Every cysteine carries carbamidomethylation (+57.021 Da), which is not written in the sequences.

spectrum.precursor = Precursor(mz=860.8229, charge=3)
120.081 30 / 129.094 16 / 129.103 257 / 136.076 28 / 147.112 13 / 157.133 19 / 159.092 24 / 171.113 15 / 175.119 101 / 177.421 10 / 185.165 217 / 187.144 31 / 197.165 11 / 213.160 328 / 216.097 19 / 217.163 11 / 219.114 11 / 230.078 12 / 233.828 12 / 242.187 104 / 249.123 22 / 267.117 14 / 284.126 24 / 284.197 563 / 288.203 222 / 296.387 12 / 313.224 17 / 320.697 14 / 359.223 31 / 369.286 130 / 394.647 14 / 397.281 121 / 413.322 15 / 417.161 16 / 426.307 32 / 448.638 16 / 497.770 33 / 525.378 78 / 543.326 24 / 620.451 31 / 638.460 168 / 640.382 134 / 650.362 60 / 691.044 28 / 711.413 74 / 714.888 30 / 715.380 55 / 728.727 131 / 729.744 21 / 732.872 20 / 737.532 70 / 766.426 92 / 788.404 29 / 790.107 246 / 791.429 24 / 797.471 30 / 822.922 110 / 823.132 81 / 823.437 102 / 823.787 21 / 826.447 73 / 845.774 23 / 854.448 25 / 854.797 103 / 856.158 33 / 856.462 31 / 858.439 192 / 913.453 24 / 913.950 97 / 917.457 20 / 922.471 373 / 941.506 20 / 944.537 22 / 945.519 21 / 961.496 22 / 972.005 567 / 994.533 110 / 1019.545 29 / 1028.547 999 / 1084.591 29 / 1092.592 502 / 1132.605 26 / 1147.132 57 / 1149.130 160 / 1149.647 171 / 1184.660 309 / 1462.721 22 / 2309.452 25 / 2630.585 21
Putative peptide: LVALKLVQASEELLREHYAELR, very high
Mods: none | Mass error: +1.3 ppm | Intensity explained: 74% | Backbone bonds with an ion: 15 of 21 | Source protein: Nucleoside diphosphate kinase 3 (NME3, Q13232) | Neutral mass: 2579.447 Da | Order not shown by the fragments: S10-E11, L13-R15, H17-E20
Fragment ions:
- y1, 175.12
- y2, 288.20
- y6, 788.40
- y7, 917.46
- y10²⁺, 650.36
- y11²⁺, 714.89
- y13²⁺, 822.92
- y14²⁺, 858.44
- y15²⁺, 922.47
- y16²⁺, 972.01
- y17²⁺, 1028.55
- y18²⁺, 1092.59
- y19²⁺, 1149.13
- y19³⁺, 766.43
- y20²⁺, 1184.66
- y20³⁺, 790.11
- y21³⁺, 823.13
- b2, 213.16
- b3, 284.20
- b4, 397.28
- b5, 525.38
- b6, 638.46
- b7, 737.53
- b20²⁺, 1147.13
- y15-NH3²⁺, 913.95
- y17-H2O²⁺, 1019.55
- b6-H2O, 620.45
- a2, 185.17
- a4, 369.29
- int(VA), 171.11
- int(LK), 242.19
- int(ALK), 313.22
- int(ASEE), 417.16
- int(ALKL), 426.31
- Y immonium, 136.08

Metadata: The sample is from Homo sapiens. Cleavage enzyme: trypsin. Peptides were fragmented with HCD.